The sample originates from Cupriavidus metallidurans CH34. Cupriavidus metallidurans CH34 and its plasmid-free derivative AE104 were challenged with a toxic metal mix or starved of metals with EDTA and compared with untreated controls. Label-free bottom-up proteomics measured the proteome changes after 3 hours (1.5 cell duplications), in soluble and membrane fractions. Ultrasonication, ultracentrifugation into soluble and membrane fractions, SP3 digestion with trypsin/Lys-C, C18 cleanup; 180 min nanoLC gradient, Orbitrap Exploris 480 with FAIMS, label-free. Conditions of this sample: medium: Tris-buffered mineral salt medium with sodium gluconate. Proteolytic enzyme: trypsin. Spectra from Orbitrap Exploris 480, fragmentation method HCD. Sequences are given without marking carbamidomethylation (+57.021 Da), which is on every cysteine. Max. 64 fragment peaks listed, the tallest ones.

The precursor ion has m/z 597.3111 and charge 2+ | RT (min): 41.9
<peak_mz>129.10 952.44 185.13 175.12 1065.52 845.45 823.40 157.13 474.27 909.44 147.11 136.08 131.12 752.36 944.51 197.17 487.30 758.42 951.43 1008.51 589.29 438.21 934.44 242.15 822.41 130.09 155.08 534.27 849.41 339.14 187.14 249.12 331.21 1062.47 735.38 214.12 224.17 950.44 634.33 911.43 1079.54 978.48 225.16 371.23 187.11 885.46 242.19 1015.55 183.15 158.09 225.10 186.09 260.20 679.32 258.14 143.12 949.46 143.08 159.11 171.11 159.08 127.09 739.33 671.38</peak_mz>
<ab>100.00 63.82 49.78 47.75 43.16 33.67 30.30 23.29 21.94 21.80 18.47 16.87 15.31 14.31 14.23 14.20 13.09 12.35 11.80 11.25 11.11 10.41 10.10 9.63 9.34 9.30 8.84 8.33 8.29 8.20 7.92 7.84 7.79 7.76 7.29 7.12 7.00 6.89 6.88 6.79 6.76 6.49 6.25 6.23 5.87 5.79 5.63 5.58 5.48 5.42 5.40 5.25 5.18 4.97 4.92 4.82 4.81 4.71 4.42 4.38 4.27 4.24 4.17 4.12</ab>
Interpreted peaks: 175.12 (y1 +R), 474.27 (y4 +LAD), 589.29 (y5 +D), 752.36 (y6 +Y), 823.40 (y7 +A), 952.44 (y8 +E), 1065.52 (y9 +L), 242.19 (b2 +KL), 371.23 (b3 +E), 158.09 (y1-NH3), 224.17 (b2-H2O), 225.16 (b2-NH3), 136.08 (Imm-Y)
Interpretation: KLEAYDLADR, probability 99%
Mods: none
Molecular formula: C52H84N14O18
Monoisotopic mass: 1192.6088 Da
Precursor mass error: -1.0 ppm
Matched intensity: 32%
Protein: Shikimate dehydrogenase (NADP(+)) (aroE, Q1LIV0)
Taxon: Cupriavidus metallidurans
Precursor neutral mass: 1192.608 Da